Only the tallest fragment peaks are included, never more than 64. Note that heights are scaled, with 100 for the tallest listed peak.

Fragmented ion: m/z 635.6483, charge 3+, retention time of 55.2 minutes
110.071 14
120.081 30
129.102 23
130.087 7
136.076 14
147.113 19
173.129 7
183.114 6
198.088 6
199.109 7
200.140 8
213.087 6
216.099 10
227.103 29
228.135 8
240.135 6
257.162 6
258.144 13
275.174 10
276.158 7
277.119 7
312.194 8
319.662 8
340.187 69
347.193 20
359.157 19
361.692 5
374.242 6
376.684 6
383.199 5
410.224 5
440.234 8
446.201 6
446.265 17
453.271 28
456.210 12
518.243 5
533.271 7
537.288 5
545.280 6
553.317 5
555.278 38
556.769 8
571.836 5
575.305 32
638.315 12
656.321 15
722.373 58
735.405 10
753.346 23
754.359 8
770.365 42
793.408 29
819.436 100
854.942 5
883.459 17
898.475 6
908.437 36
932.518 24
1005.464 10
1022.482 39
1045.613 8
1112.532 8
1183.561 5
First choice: KDDPVTNLNN(+0.98)AFEVAEK (confident, 98%)
PTMs: deamidation on N10
Elemental formula: C82H129N21O31
Error: +3.5 ppm
Matched intensity: 61%
Cleavages seen: 14 of 16
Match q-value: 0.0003
Precursor neutral mass: 1903.923 Da
Order taken from the database: K1-D3
Marked peaks:
110.071 14 ?
120.081 30 F immonium
129.102 23 y1-H2O
130.087 7 y1-NH3
136.076 14 ?
147.113 19 y1
173.129 7 ?
183.114 6 ?
198.088 6 int TN-H2O
199.109 7 ?
200.140 8 int NL-CO
213.087 6 int DP
216.099 10 int TN
227.103 29 b2-NH3
228.135 8 int NL
240.135 6 ?
257.162 6 ?
258.144 13 y2-H2O
275.174 10 ?
276.158 7 y2
277.119 7 int FE
312.194 8 ?
319.662 8 b6-H2O 2+
340.187 69 ?
347.193 20 y3
359.157 19 b3
361.692 5 y6 2+
374.242 6 ?
376.684 6 b7-H2O 2+
383.199 5 ?
410.224 5 ?
440.234 8 ?
446.201 6 ?
446.265 17 y4
453.271 28 ?
456.210 12 b4
518.243 5 ?
533.271 7 ?
537.288 5 ?
545.280 6 ?
553.317 5 ?
555.278 38 b5
556.769 8 b10 2+
571.836 5 ?
575.305 32 y5
638.315 12 b6-H2O
656.321 15 b6
722.373 58 y6
735.405 10 ?
753.346 23 b7-NH3
754.359 8 ?
770.365 42 b7
793.408 29 y7
819.436 100 ?
854.942 5 ?
883.459 17 b8
898.475 6 ?
908.437 36 y8
932.518 24 ?
1005.464 10 y9-NH3
1022.482 39 y9
1045.613 8 ?
1112.532 8 b10
1183.561 5 b11

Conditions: Organism of origin: Mus musculus. Sample conditions: material: primary myoblasts; genotype: floxed control (Tnf flox); time: 2 days differentiation; extract: nuclear protein fraction. The proteins were cleaved with trypsin. Mass spectrometer Orbitrap Exploris 480, fragmentation HCD.